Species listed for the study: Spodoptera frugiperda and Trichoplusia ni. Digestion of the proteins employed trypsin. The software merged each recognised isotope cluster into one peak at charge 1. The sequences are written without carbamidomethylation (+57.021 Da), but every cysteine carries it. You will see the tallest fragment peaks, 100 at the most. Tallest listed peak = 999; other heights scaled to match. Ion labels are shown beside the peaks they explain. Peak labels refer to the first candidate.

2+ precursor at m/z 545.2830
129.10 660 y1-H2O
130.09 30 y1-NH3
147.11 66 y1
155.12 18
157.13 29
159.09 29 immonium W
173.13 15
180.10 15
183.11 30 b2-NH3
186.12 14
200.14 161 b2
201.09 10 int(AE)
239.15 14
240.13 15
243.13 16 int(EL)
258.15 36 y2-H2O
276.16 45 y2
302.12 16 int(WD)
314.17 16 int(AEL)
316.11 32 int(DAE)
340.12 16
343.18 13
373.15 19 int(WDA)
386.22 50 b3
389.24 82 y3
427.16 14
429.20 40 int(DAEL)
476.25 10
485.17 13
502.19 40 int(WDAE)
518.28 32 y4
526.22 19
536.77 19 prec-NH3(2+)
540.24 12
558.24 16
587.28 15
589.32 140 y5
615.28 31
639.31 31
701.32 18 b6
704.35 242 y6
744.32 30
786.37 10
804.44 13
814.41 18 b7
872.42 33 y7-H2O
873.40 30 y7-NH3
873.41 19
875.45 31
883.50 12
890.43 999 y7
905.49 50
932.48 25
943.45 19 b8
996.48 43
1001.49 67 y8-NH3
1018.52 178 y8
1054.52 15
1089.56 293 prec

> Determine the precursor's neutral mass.
1088.551 Da; that is (m/z − 1.00728) times 2.

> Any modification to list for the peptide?
No modifications to list.

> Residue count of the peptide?
9 amino acid residues.

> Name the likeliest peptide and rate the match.
AKWDAELEK
Probability correct: 99%

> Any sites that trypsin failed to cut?
1 (after K2).